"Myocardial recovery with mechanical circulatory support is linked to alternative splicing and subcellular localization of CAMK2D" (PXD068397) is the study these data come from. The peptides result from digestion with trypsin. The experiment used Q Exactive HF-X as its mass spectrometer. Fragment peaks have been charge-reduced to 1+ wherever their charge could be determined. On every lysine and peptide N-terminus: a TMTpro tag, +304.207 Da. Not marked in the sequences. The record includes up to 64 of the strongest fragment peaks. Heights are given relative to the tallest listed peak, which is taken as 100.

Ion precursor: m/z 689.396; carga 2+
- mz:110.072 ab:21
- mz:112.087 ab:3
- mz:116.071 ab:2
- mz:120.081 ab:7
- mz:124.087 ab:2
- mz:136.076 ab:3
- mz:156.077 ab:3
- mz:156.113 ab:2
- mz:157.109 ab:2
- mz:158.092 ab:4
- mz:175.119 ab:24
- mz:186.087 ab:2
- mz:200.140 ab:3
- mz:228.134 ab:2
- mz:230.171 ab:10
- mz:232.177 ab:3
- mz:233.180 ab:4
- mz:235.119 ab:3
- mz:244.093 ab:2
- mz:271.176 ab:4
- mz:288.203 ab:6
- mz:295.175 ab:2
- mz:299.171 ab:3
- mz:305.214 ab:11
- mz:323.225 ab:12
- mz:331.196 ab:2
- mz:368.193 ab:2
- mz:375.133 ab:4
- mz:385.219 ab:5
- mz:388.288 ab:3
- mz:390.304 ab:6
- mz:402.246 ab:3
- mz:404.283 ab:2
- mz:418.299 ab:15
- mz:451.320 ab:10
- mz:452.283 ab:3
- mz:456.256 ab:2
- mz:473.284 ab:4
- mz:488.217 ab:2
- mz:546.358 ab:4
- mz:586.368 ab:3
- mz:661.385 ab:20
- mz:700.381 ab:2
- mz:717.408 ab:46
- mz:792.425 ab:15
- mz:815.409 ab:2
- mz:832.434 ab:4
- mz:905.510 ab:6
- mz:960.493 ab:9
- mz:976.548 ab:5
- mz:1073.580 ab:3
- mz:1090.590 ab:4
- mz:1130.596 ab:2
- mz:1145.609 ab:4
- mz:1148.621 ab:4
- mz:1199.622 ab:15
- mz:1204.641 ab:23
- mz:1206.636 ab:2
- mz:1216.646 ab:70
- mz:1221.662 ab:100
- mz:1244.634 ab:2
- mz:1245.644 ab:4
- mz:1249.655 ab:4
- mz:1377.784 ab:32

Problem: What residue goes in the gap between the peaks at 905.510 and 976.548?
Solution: Here the gap is 71.038, a match for alanine (A) with its residue mass of 71.037.

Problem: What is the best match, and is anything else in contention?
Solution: LQDMLANLR [0.99]

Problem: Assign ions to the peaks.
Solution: imm R-NH3 = 112.087 | y1-H2O+ = 157.109 | y1-NH3+ = 158.092 | y1+ = 175.119 | y2-NH3+ = 271.176 | y2+ = 288.203 | int LAN = 299.171 | cleaved tag = 305.214 | int QDM = 375.133 | y3-NH3+ = 385.219 | a1+ = 390.304 | y3+ = 402.246 | b1+ = 418.299 | y4-NH3+ = 456.256 | y4+ = 473.284 | int QDML = 488.217 | b2+ = 546.358 | y5+ = 586.368 | b3+ = 661.385 | y6-NH3+ = 700.381 | y6+ = 717.408 | b4+ = 792.425 | y7-NH3+ = 815.409 | y7+ = 832.434 | b5+ = 905.510 | y8+ = 960.493 | b6+ = 976.548 | b7+ = 1090.590 | parent+ = 1377.784

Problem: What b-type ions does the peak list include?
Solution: b1, b2, b3, b4, b5, b6 and b7.

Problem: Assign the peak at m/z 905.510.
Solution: m/z 905.510 is b5+: the first 5 residues (LQDML), charge 1+.